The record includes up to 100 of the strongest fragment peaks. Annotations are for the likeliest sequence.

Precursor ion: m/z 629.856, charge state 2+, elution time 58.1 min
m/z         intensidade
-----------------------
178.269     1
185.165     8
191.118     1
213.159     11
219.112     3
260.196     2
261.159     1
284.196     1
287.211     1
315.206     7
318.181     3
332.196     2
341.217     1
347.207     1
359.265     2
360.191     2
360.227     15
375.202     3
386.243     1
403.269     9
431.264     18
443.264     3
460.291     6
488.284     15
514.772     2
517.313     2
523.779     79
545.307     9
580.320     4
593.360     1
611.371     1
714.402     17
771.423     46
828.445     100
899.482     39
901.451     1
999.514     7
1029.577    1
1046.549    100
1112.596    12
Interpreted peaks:
* 260.196 = y2
* 359.265 = y3
* 714.402 = y6
* 771.423 = y7
* 828.445 = y8
* 899.482 = y9
* 1046.549 = y10
* 523.779 = y10++
* 580.320 = y11++
* 213.159 = b2
* 360.227 = b3
* 431.264 = b4
* 488.284 = b5
* 545.307 = b6
* 999.514 = b10
* 1112.596 = b11
* 514.772 = y10-H2O++
* 185.165 = a2
* 403.269 = a4
* 460.291 = a5
* 517.313 = a6
* 191.118 = int(FA-CO)
* 219.112 = int(FA)
* 261.159 = int(IF)
* 332.196 = int(IFA)
Rank 1: VIFAGGPEEVLK 99%
Backbone bonds with an ion: 9 of 11
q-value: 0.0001
Protein: Procollagen-lysine,2-oxoglutarate 5-dioxygenase 2 (PLOD2, O00469)
Location: 116-127
Protein's organism: Homo sapiens
Observed mass: 1257.697 Da

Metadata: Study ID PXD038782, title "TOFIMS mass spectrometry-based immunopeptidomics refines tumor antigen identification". Sample organism: Homo sapiens. Conditions of this sample: extract: HLA ligand immunoaffinity purification; method: Orbitrap Fusion Lumos DDA. Measurement was carried out with no protease digestion. Fragmentation type: CID.